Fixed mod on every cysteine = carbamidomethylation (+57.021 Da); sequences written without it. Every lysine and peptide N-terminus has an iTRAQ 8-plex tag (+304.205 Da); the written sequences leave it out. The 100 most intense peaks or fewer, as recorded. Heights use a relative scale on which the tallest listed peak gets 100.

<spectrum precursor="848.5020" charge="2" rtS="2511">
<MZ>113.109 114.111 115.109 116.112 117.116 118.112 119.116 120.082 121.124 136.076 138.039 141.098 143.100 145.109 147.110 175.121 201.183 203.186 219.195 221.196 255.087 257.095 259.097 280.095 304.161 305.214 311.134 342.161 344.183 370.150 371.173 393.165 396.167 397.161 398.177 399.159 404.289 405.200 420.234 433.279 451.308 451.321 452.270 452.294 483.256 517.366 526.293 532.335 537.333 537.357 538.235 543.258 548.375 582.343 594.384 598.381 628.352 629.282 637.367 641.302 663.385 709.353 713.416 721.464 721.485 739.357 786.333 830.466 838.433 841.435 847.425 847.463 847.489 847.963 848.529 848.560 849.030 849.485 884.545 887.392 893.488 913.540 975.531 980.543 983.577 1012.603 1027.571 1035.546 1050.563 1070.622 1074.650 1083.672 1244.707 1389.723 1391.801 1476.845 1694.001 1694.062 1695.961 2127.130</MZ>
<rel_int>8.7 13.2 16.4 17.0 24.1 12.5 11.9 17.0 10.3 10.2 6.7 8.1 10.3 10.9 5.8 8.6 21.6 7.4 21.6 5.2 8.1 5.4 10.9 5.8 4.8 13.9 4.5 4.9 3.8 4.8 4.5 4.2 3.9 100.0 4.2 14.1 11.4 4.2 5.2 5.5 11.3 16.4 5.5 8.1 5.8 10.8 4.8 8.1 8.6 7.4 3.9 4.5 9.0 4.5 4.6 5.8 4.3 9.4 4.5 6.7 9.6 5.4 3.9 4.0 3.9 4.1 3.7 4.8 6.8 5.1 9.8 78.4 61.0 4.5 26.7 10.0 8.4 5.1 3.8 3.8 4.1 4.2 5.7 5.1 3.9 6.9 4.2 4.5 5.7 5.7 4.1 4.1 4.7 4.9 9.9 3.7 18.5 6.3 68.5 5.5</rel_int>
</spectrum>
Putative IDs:
1) FGIVYVDFK (probable)
Calculated mass: 1694.9857 Da
Precursor mass error: +2.2 ppm
Bonds covered: 5 of 8
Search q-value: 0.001
Protein: Beta-glucosidase (Ahy_B05g075276, A0A444Z0X0)
Residues the ladder does not order: G2-V4, Y5-V6
Interpreted peaks: 451.321 y1, 598.381 y2, 713.416 y3, 975.531 y5, 1244.707 y8, 721.464 b4, 983.577 b6, 594.384 a3, 136.076 Y immonium, 305.214 tag ion, 113.109 reporter, 114.111 reporter, 115.109 reporter, 116.112 reporter, 117.116 reporter, 118.112 reporter, 119.116 reporter

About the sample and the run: The specimen is from Arachis hypogaea. The sample: run type: fraction series; material: shell; extract: high-pH reversed-phase peptide fraction; itraq channels: mixed treatment conditions. The protein sample was treated with trypsin for digestion. The instrument was TripleTOF 5600.